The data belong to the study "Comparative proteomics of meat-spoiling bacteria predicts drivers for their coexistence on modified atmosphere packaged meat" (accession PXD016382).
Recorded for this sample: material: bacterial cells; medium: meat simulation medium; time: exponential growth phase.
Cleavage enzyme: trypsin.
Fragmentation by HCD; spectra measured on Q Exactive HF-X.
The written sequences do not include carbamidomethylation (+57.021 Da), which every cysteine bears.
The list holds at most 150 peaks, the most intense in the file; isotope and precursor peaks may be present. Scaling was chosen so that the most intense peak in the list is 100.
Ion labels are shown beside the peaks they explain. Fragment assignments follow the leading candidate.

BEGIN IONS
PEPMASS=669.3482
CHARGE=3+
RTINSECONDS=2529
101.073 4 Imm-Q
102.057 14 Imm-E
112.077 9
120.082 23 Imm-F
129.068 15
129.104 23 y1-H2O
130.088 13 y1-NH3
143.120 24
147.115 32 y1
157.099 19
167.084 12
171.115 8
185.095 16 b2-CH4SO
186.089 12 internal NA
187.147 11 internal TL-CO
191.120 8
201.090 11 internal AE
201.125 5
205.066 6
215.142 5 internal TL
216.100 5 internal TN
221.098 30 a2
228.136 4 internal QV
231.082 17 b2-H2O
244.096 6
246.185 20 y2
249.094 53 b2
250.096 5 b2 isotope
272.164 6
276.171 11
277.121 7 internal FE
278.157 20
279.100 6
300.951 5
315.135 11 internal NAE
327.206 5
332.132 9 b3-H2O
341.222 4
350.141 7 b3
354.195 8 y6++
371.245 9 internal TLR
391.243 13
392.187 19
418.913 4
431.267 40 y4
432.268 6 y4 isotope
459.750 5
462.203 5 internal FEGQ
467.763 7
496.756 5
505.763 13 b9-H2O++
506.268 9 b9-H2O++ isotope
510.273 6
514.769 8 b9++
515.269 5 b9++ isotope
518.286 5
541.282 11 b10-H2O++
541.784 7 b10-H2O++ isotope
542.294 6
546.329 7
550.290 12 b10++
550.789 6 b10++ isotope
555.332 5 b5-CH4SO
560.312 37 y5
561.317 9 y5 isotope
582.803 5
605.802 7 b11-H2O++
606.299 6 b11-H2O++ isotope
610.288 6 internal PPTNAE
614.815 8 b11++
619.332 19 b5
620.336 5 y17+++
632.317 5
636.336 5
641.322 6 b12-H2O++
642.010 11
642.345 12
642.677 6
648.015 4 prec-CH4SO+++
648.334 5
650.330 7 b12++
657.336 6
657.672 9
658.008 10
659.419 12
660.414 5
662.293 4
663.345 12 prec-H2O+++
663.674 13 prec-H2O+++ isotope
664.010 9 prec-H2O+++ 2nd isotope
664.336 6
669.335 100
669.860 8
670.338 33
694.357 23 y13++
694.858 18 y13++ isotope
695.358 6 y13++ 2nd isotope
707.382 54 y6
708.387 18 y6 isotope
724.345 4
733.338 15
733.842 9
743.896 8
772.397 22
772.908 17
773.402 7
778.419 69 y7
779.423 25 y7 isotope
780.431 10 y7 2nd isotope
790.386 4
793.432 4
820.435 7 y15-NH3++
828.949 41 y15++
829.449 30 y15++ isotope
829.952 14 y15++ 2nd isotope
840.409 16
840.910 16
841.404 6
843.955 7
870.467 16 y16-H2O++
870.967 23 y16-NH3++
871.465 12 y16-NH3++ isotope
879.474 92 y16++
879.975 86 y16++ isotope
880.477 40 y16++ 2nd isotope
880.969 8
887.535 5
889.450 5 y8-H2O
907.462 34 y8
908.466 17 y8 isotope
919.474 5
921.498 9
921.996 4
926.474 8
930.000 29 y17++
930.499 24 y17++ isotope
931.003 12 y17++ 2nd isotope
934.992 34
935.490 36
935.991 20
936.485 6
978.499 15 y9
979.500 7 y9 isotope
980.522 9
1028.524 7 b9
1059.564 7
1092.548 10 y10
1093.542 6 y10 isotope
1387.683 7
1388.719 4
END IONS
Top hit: M(+15.99)TTLRPPTNAEAFEGQVK
How sure: 0.99
Mods: oxidation on M1 | Molecular formula: C86H140N24O29S | Theoretical neutral mass: 2004.9939 Da | Precursor mass error: +14.4 ppm | Explained intensity: 64% | Bonds covered: 13 of 17